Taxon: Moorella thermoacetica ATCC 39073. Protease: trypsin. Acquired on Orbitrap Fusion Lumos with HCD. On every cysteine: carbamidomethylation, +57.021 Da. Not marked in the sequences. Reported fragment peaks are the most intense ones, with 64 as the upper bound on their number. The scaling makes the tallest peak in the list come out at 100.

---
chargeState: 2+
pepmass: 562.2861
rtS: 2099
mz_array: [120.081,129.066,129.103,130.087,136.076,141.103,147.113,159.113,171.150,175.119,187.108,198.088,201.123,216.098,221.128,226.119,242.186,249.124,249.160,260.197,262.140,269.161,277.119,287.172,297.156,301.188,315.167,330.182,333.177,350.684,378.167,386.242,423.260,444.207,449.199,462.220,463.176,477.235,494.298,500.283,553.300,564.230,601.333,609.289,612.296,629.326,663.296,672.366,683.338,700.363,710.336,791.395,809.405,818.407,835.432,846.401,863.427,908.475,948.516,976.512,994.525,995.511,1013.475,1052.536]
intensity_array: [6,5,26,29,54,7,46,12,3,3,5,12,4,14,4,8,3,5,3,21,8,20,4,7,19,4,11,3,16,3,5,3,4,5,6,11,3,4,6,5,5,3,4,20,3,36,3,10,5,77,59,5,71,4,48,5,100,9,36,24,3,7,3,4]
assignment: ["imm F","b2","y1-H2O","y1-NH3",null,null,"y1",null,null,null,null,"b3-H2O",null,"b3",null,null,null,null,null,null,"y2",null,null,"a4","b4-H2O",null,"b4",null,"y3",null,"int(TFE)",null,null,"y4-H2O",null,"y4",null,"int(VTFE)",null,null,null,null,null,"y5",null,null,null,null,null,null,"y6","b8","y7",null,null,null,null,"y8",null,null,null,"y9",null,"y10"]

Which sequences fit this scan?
{"AGSVVTFEADK": "firm"}
Looks chimeric with: RETLEAYIK, 2+, precursor 561.81. Ions: 260.197 [y2], 423.260 [y3], 494.298 [y4], 500.283 [b4], 629.326 [b5], 700.363 [b6], 863.427 [b7], 976.512 [b8]